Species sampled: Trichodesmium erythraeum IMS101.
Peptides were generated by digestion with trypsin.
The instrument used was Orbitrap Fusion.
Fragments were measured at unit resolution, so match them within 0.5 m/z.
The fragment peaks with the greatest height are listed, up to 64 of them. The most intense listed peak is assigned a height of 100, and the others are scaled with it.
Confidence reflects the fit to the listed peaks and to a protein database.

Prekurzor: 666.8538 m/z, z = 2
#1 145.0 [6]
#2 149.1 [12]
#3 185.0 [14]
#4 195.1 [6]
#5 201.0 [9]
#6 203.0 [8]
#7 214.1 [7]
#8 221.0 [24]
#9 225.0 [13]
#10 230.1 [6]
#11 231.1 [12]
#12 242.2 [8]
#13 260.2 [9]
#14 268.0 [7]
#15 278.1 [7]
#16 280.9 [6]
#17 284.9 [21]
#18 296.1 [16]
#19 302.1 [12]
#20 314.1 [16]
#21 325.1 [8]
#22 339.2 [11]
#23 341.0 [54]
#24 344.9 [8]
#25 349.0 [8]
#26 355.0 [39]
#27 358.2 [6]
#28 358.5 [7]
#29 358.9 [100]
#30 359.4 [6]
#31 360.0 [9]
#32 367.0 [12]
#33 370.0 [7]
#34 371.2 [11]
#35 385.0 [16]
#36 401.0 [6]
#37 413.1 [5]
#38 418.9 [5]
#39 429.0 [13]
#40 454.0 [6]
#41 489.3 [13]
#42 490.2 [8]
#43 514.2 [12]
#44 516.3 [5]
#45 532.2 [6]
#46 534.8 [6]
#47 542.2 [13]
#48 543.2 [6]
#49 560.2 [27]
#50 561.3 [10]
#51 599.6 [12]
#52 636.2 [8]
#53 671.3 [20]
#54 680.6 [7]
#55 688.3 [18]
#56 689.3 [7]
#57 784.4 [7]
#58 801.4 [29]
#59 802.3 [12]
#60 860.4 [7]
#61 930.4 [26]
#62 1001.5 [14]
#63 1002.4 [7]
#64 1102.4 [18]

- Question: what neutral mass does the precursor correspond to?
  Neutral mass: 1331.693 Da; formula: (m/z − 1.00728) × 2.

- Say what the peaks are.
  203.0 [a(2)] | 231.1 [b(2)] | 242.2 [y(2)-H2O] | 260.2 [y(2)] | 314.1 [b(3)-H2O] | 371.2 [y(3)-NH3] | 385.0 [b(4)-H2O] | 489.3 [y(4)] | 514.2 [b(5)-H2O] | 532.2 [b(5)] | 542.2 [y(5)-H2O] | 560.2 [y(5)] | 561.3 [y(5) M+1] | 671.3 [y(6)-NH3] | 688.3 [y(6)] | 689.3 [y(6) M+1] | 784.4 [y(7)-NH3] | 801.4 [y(7)] | 802.3 [y(7) M+1] | 930.4 [y(8)] | 1001.5 [y(9)] | 1002.4 [y(9) M+1] | 1102.4 [y(10)]

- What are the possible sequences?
  * ETTAELQATQIK, 99%

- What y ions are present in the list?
  y2, y4, y5, y6, y7, y8, y9 and y10.